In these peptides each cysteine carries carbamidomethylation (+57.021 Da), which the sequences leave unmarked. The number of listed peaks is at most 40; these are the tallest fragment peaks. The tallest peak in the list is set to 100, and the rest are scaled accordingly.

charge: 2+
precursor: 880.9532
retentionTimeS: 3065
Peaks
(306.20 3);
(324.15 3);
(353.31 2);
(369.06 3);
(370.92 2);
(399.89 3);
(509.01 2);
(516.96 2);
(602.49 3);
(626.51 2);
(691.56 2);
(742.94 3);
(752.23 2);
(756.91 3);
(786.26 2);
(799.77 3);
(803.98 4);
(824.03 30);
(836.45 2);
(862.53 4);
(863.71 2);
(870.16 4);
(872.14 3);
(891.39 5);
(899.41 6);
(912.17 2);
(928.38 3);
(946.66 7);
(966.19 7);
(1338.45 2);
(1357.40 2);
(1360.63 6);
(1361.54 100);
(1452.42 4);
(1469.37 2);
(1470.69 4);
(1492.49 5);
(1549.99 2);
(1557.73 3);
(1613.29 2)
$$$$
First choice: GGPGMPEMLSLSSIISGK 99%
Theoretical neutral mass: 1759.8848 Da
Precursor error: +4.0 ppm
Bond coverage: 7 of 17
Protein: Dihydroxy-acid dehydratase (ilvD, A0A2T5IEG6)
Location: 447-464
Order not shown by the fragments: P3-G4, P6-L9, S10-I14, G17-K18
Peak annotations: b5 (399.89) | y8-H2O (786.26) | y16^2 (824.03) | b9 (870.16) | y9 (891.39) | b14 (1357.40) | y13 (1361.54) | b15-H2O (1452.42) | b15 (1470.69) | y14 (1492.49) | b16 (1557.73)

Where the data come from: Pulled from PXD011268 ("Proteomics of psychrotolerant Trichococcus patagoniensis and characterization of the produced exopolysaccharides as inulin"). organism=Trichococcus patagoniensis. The sample: strain: DSM 18806T; material: cells; treatment: growth at 30 °C; extract: French press lysate, in-gel tryptic digest; fraction: gel slice a. The sample was digested using trypsin. Recorded with CID fragmentation (instrument: LTQ Orbitrap). The fragment scans are low resolution (about ±0.5 m/z).